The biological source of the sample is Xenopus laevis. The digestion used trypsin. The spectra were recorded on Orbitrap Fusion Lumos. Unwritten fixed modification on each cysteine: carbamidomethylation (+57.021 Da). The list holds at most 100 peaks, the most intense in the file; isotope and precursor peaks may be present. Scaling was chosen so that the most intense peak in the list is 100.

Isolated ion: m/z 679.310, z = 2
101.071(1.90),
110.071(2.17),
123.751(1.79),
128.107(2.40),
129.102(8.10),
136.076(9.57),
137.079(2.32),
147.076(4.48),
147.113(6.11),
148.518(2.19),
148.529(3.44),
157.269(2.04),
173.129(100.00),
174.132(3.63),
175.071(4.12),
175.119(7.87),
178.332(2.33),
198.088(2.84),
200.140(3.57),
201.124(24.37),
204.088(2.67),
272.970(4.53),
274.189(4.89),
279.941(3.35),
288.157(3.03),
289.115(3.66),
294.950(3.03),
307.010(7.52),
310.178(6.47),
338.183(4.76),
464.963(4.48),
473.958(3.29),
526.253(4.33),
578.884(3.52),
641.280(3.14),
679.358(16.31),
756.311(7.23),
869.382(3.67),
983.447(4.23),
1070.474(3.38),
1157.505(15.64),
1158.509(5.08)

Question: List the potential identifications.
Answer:
  SISSNLDDSEYK (confidence 99%)

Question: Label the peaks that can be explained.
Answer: 129.102 is y1-18; 136.076 is Y immonium; 137.079 is Y immonium+i; 147.076 is SS-28 internal; 147.113 is y1; 173.129 is a2; 174.132 is a2+i; 175.071 is SS internal; 201.124 is b2; 288.157 is b3; 289.115 is SSN internal; 310.178 is y2; 526.253 is y4; 641.280 is y5; 756.311 is y6; 869.382 is y7; 983.447 is y8; 1070.474 is y9; 1157.505 is y10; 1158.509 is y10+i